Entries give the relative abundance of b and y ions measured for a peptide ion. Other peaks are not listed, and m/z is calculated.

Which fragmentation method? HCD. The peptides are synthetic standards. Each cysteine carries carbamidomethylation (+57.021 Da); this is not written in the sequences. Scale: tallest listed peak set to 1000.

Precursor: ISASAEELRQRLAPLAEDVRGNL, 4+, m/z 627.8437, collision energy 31
[
799.094 1000 = y22^3+
770.084 840 = y21^3+
746.405 420 = y20^3+
201.123 170 = b2
717.394 170 = y19^3+
693.715 110 = y18^3+
793.091 90 = b22^3+
650.701 60 = y17^3+
607.687 30 = y16^3+
543.283 20 = b10^2+
712.404 20 = y13^2+
569.992 10 = y15^3+
]

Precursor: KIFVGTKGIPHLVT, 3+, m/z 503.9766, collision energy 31
[
589.856 1000 = b11^2+
646.392 316 = b6
521.326 306 = b10^2+
110.071 235 = imm. H
219.134 214 = y2
566.330 204 = y5
120.066 174 = y1
469.277 174 = y4
634.872 174 = y12^2+
691.414 143 = y13^2+
511.803 102 = y10^2+
242.186 82 = b2
472.800 82 = b9^2+
736.435 71 = y7
416.258 61 = b8^2+
561.338 61 = y11^2+
389.255 51 = b3
488.323 51 = b4
1022.599 51 = y10
695.932 41 = b13^2+
545.345 31 = b5
774.487 31 = b7
432.769 20 = y8^2+
864.530 20 = y8
944.593 20 = b9
332.218 10 = y3
]

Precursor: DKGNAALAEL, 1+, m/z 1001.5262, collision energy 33
[
557.268 1000 = b6
670.352 1000 = b7
741.389 700 = b8
486.231 660 = b5
870.432 420 = b9
415.194 400 = b4
244.129 210 = b2
301.151 90 = b3
886.499 90 = y9
332.182 50 = y3
261.145 30 = y2
445.266 30 = y4
]

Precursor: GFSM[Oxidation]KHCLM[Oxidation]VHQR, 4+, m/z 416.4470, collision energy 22
[
486.897 1000 = y11^3+
205.097 60 = b2
457.886 50 = y10^3+
480.231 40 = y7^2+
548.761 40 = y8^2+
440.236 30 = y3
612.808 30 = y9^2+
303.178 20 = y2
366.176 20 = y8^3+
408.874 20 = y9^3+
535.920 20 = y12^3+
539.305 10 = y4
]

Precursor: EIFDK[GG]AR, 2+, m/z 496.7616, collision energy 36
[
750.389 1000 = y5
603.321 560 = y4
488.294 410 = y3
175.119 230 = y1
246.156 160 = y2
243.134 60 = b2
375.698 60 = y5^2+
505.229 40 = b4
863.473 20 = y6
302.164 10 = y4^2+
]

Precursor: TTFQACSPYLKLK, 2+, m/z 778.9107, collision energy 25
[
677.863 1000 = y11^2+
1079.592 850 = y9
1008.555 740 = y8
848.524 340 = y7
761.492 290 = y6
1207.650 270 = y10
260.197 250 = y2
388.292 220 = y3
203.103 190 = b2
604.329 190 = y10^2+
478.230 180 = b4
147.113 150 = y1
549.267 150 = b5
1354.719 150 = y11
1410.709 140 = b12
728.387 130 = y12^2+
1169.530 90 = b10
796.329 70 = b7
1297.625 60 = b11
709.297 50 = b6
1056.446 50 = b9
540.299 40 = y9^2+
]

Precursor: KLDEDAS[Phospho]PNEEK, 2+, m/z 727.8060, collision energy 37
[
616.294 1000 = y5
276.155 300 = y2
147.113 283 = y1
601.283 217 = b5
357.213 200 = b3
242.186 183 = b2
405.198 150 = y3
519.241 133 = y4
854.329 100 = y7
1213.426 100 = y10
486.256 83 = b4
672.320 83 = b6
1326.510 50 = y11
783.292 33 = y6
1050.414 33 = b9
1179.457 33 = b10
1308.499 33 = b11
]

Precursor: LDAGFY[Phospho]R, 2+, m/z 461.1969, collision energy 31
[
693.276 1000 = y5
808.303 650 = y6
622.238 570 = y4
229.118 410 = b2
565.217 180 = y3
418.149 120 = y2
175.119 110 = y1
300.155 30 = b3
347.141 30 = y5^2+
311.623 20 = y4^2+
]

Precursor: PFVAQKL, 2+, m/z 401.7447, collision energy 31
[
245.128 1000 = b2
260.197 720 = y2
344.197 480 = b3
459.293 340 = y4
558.361 320 = y5
705.429 280 = y6
415.234 260 = b4
388.255 140 = y3
132.102 130 = y1
543.293 40 = b5
230.150 20 = y4^2+
353.218 20 = y6^2+
671.388 20 = b6
]

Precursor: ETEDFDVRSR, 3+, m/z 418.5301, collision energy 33
[
259.164 1000 = y4^2+
390.212 500 = y6^2+
447.725 480 = y7^2+
175.119 330 = y1
512.246 330 = y8^2+
418.252 190 = y3
316.677 120 = y5^2+
562.770 90 = y9^2+
262.151 80 = y2
]

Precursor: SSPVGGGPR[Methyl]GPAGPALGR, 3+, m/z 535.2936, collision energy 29
[
617.344 1000 = y14^2+
715.405 330 = y16^2+
666.878 290 = y15^2+
588.833 90 = y13^2+
175.071 30 = b2
531.812 20 = y11^2+
560.323 20 = y12^2+
272.124 10 = b3
]

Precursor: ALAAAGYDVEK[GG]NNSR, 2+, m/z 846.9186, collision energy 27
[
1295.597 1000 = y10
1075.513 620 = y8
1366.635 510 = y11
256.166 400 = b3
719.339 360 = y12^2+
861.417 360 = y6
327.203 350 = b4
754.858 340 = y13^2+
1238.576 300 = y9
960.486 270 = y7
683.821 230 = y11^2+
185.128 220 = b2
732.375 180 = y5
648.302 160 = y10^2+
490.237 150 = y4
1437.672 140 = y12
398.240 110 = b5
455.261 90 = b6
733.352 90 = b8
1508.709 80 = y13
175.119 60 = y1
376.194 60 = y3
618.325 50 = b7
961.463 50 = b10
262.151 40 = y2
538.260 40 = y8^2+
811.400 40 = y14^2+
]

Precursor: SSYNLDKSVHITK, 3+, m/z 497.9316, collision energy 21
[
659.362 1000 = y11^2+
577.830 267 = y10^2+
702.878 267 = y12^2+
175.071 200 = b2
406.753 67 = y7^2+
520.809 67 = y9^2+
]